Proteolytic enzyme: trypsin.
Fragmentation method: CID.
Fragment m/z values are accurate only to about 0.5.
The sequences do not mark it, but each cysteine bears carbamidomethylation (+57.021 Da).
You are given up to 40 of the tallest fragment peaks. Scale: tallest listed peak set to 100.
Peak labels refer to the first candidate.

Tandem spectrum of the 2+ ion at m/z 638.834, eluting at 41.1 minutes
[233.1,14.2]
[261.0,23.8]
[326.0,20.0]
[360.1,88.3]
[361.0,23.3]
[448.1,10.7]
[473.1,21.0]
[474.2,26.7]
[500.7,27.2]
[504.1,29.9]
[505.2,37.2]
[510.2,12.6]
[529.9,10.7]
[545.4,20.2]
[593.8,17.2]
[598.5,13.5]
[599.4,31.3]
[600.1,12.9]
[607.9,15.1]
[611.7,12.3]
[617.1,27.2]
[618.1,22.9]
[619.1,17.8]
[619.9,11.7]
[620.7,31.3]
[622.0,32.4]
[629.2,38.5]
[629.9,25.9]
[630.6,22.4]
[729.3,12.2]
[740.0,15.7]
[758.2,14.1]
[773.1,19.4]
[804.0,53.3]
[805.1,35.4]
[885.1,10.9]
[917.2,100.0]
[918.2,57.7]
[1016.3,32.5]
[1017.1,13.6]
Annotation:
y4: 504.1
y7: 804.0
y8: 917.2
y9: 1016.3
b2: 261.0
b3: 360.1
b4: 473.1
b5: 529.9
b7: 773.1
a2: 233.1
p-H2O++: 629.9
b3 iso1: 361.0
y7 iso1: 805.1
y8 iso1: 918.2
y9 iso1: 1017.1
Top hit: M[Oxidation]LVIGENPPYK
Confidence: secure, 99%
Elemental formula: C58H93N13O17S
Explained intensity: 52%
Backbone bonds with an ion: 5 of 10
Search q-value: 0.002
Measured neutral mass: 1275.653 Da
Residues the ladder does not order: M1-L2, E6-N7, P8-K11